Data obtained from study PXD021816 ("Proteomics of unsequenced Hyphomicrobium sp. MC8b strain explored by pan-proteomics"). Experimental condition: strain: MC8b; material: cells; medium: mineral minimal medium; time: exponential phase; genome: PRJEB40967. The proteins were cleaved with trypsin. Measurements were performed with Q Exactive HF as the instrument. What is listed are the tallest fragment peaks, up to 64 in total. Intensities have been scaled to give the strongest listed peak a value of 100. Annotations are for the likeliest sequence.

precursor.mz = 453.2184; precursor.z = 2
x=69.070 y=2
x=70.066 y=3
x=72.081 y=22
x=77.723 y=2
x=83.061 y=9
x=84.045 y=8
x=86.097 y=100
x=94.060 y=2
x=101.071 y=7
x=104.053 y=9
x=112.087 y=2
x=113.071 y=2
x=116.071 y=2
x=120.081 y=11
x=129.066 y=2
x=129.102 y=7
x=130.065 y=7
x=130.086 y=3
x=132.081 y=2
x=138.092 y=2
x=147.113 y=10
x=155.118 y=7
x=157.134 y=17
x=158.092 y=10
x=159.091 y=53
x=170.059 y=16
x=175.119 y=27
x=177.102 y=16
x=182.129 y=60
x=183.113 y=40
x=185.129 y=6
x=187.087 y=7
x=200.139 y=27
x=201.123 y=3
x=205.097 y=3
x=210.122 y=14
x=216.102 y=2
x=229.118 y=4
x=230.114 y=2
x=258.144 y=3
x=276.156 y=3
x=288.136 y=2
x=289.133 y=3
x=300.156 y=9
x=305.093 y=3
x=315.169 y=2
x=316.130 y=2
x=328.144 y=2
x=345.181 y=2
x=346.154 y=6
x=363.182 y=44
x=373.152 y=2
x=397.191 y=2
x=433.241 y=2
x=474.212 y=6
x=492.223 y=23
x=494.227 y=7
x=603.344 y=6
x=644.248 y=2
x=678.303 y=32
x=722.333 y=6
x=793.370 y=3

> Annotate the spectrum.
- y1, 175.119
- y3, 363.182
- y4, 492.223
- y5, 678.303
- y1-NH3, 158.092
- y2-NH3, 289.133
- y3-NH3, 346.154
- y4-H2O, 474.212
- b2-H2O, 210.122
- b3-NH3, 397.191
- a1, 101.071
- a2, 200.139
- int(WE-CO), 288.136
- int(WE), 316.130
- int(WEG), 373.152
- immonium V, 72.081
- immonium E-H2O, 84.045
- immonium M, 104.053
- immonium R-NH3, 112.087
- immonium W, 159.091

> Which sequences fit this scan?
{"QVWEGMR": "good, 95%"}

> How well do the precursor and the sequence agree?
Referenced to the computed m/z of 453.2185, the error is -0.3 ppm.